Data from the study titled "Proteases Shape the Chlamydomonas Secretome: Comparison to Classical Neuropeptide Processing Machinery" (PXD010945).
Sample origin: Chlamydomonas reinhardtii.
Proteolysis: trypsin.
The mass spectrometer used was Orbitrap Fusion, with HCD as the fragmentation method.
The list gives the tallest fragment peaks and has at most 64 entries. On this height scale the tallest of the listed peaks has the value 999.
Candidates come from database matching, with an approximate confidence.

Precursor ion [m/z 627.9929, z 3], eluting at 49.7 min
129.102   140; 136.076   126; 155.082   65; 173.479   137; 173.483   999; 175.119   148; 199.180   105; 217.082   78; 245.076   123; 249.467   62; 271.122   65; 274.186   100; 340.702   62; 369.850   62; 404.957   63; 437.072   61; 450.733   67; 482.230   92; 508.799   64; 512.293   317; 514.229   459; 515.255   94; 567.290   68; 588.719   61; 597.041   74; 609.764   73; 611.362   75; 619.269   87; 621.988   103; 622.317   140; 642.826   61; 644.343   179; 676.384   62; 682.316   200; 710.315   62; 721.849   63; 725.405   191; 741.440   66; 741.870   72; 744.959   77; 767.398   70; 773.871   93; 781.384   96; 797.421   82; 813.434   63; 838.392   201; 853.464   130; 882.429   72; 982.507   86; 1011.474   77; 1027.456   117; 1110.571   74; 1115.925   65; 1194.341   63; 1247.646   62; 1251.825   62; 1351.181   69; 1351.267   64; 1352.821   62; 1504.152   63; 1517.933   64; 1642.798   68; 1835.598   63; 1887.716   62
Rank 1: C[Carbamidomethyl]KELLQQEQNVTHVR
Probability: 0.98
Calculated monoisotopic mass: 1880.9527 Da | Mass error: +2.2 ppm | Backbone bonds with an ion: 10 of 14 | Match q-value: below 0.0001 | Protein match: Serine/threonine-protein phosphatase (CHLRE_09g391023v5, A0A2K3DE67) | Location: 39-53 | Taxon: Chlamydomonas reinhardtii | Residues whose order the peaks leave open: C1-K2, E3-L5, T12-H13
Peak identities:
129.102   140 n/a; 136.076   126 n/a; 155.082   65 n/a; 173.479   137 n/a; 173.483   999 n/a; 175.119   148 y1; 199.180   105 n/a; 217.082   78 n/a; 245.076   123 n/a; 249.467   62 n/a; 271.122   65 b2-H2O; 274.186   100 y2; 340.702   62 n/a; 369.850   62 n/a; 404.957   63 n/a; 437.072   61 n/a; 450.733   67 b7(2+); 482.230   92 n/a; 508.799   64 n/a; 512.293   317 y4; 514.229   459 b4-NH3; 515.255   94 b8(2+); 567.290   68 n/a; 588.719   61 n/a; 597.041   74 n/a; 609.764   73 n/a; 611.362   75 y5; 619.269   87 n/a; 621.988   103 precursor-H2O(3+); 622.317   140 precursor-NH3(3+); 642.826   61 n/a; 644.343   179 b5; 676.384   62 n/a; 682.316   200 n/a; 710.315   62 n/a; 721.849   63 n/a; 725.405   191 y6; 741.440   66 n/a; 741.870   72 n/a; 744.959   77 n/a; 767.398   70 n/a; 773.871   93 n/a; 781.384   96 n/a; 797.421   82 y13(2+); 813.434   63 n/a; 838.392   201 n/a; 853.464   130 y7; 882.429   72 n/a; 982.507   86 y8; 1011.474   77 n/a; 1027.456   117 n/a; 1110.571   74 y9; 1115.925   65 n/a; 1194.341   63 n/a; 1247.646   62 n/a; 1251.825   62 n/a; 1351.181   69 n/a; 1351.267   64 n/a; 1352.821   62 n/a; 1504.152   63 n/a; 1517.933   64 n/a; 1642.798   68 n/a; 1835.598   63 n/a; 1887.716   62 n/a
Probable co-eluting peptide: DEETVDSTFGR/2 at m/z 628.28, with b2 245.076, y5 567.290, y6 682.316, y7 781.384, y8 882.429, y9 1011.474